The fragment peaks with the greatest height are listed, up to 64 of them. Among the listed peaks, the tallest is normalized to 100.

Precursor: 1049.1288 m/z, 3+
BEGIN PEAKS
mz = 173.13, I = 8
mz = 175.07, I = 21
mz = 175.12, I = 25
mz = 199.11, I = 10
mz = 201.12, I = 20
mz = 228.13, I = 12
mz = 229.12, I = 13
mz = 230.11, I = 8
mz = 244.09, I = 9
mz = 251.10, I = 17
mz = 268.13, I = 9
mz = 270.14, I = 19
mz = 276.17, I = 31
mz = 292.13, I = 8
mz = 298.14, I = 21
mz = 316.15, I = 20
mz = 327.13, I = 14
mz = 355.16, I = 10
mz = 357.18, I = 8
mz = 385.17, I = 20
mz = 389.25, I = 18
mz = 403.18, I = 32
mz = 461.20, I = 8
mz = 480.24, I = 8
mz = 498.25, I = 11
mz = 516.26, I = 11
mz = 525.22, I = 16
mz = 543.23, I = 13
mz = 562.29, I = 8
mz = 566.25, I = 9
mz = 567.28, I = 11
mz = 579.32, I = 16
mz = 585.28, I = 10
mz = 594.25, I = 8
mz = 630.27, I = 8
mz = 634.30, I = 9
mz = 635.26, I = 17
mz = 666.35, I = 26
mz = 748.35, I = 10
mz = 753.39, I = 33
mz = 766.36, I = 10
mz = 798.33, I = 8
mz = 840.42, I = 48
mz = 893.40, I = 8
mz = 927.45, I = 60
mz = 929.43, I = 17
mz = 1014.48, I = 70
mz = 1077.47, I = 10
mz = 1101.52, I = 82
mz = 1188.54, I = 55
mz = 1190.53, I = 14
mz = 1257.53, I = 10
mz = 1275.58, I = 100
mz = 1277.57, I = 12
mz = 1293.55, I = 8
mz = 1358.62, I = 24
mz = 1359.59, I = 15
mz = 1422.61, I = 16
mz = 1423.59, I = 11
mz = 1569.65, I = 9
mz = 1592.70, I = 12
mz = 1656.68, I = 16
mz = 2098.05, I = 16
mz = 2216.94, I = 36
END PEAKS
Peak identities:
y1	175.12
y2	276.17
y3	389.25
y4	579.32
y5	666.35
y6	753.39
y7	840.42
y8	927.45
y9	1014.48
y10	1101.52
y11	1188.54
y12	1275.58
y13	1422.61
y21	2216.94
y22 2+	1190.53
b2	175.07
b4	403.18
b5	516.26
b7	766.36
b8	929.43
y4-NH3	562.29
y15-CH4SO	1592.70
b3-H2O	270.14
b4-H2O	385.17
b5-H2O	498.25
b6-H2O	585.28
b7-H2O	748.35
int. SL-CO	173.13
int. PT	199.11
int. SL	201.12
int. LD	229.12
int. SY	251.10
int. SLD-H2O	298.14
int. SLD	316.15
int. YY	327.13
Interpretation: SSLDLSYYPTSSSTSFM[+15.9949]SSSSSSSSW[+3.9949]LTR
Confidence: 90%
Could also be: -
Modifications: oxidation on M17 and oxidation to kynurenine on W26; Elemental formula: C132H201N33O54S; Mass error: -2.3 ppm; Explained intensity: 74%; Bonds covered: 18 of 28; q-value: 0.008; Protein match: Emerin (EMD, P50402); Position in protein: 175-203; Organism: Homo sapiens; Precursor neutral mass: 3144.365 Da

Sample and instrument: organism=Homo sapiens. Conditions of this sample: material: cells; extract: streptavidin pull-down of biotinylated proteins. The digesting enzyme was trypsin. Run on Q Exactive HF. Fragment peaks have been charge-reduced to 1+ wherever their charge could be determined.